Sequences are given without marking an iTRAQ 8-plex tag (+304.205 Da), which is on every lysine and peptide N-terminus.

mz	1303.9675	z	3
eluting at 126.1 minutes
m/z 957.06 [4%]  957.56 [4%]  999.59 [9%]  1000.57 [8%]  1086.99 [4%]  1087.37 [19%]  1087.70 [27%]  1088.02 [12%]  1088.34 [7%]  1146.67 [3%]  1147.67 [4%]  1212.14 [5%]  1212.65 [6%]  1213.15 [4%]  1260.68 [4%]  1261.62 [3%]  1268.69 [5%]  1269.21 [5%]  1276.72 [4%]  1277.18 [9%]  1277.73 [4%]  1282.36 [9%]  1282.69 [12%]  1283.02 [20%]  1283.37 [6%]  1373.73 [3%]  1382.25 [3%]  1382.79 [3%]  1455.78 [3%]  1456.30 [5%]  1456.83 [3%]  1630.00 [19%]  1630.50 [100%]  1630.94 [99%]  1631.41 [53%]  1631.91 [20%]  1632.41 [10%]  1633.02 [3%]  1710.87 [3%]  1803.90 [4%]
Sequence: ADNNFNKEQQN[+0.9840]AFYEILNM[+15.9949]PNLNEEQR selected as M+1 40% / ADNNFN[+0.9840]KEQQNAFYEILNM[+15.9949]PNLNEEQR selected as M+1 25% / none of these 35%
Assigned peaks for the first candidate: 957.06 = b11++, 999.59 = y8, 1146.67 = y9, 1147.67 = b14++, 1212.14 = b15++, 1260.68 = y10, 1261.62 = y10 iso1, 1268.69 = b16++, 1373.73 = y11, 1382.25 = b18++, 1455.78 = b19++, 1803.90 = b25++

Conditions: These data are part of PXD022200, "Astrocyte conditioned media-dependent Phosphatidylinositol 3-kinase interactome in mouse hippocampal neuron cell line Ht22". The biological source of the sample is Mus musculus. Conditions of this sample: strain: Ht22; material: cells; extract: PI3K p85 immunoprecipitate; mixed channels: astrocyte conditioned media x3, cell-free media x3, blocking-peptide negative control. Protease used: trypsin. Instrument: Orbitrap Fusion (fragmentation by CID). The fragment scans are low resolution (about ±0.5 m/z).